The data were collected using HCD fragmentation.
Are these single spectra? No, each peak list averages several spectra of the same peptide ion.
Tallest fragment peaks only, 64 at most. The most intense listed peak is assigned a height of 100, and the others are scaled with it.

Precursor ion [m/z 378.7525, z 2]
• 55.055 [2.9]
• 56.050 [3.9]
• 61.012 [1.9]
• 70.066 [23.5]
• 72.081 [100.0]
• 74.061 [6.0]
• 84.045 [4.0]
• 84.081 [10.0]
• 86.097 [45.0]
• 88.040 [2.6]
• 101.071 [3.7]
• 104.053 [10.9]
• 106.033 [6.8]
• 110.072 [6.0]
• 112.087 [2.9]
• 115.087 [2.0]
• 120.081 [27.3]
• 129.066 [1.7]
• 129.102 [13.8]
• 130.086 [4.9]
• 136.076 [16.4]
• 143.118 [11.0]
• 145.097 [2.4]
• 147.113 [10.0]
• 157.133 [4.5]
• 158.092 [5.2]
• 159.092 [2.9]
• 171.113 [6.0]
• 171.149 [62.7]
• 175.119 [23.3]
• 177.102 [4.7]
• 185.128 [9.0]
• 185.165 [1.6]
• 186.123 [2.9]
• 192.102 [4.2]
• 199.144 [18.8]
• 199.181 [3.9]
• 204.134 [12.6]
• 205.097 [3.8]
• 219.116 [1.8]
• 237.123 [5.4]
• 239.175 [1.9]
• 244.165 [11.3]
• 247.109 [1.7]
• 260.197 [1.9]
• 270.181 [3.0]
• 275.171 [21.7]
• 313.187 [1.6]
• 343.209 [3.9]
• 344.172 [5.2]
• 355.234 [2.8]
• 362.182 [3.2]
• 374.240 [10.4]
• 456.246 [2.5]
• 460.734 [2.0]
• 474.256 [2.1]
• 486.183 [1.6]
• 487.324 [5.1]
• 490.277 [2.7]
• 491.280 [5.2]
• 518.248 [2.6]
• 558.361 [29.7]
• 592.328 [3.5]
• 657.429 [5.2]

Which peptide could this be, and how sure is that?
VVALVAGK (prob. 0.98)

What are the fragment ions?
72.081 → Imm-V
84.081 → Imm-K-NH3
86.097 → Imm-L/I
101.071 → internal-AG-CO
129.066 → internal-AG
129.102 → y1-H2O
130.086 → y1-NH3
143.118 → internal-VA-CO
147.113 → y1
157.133 → internal-AL-CO
171.113 → internal-VA
171.149 → a2
185.128 → internal-AL
186.123 → y2-H2O
199.144 → b2
204.134 → y2
244.165 → y5^2
270.181 → b3
275.171 → y3
355.234 → internal-ALVA
374.240 → y4
487.324 → y5
558.361 → y6
657.429 → y7

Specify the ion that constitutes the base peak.
The annotation at m/z 72.081 is Imm-V, which stands for the immonium ion of valine.

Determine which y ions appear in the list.
y1, y2, y3, y4, y5, y6 and y7.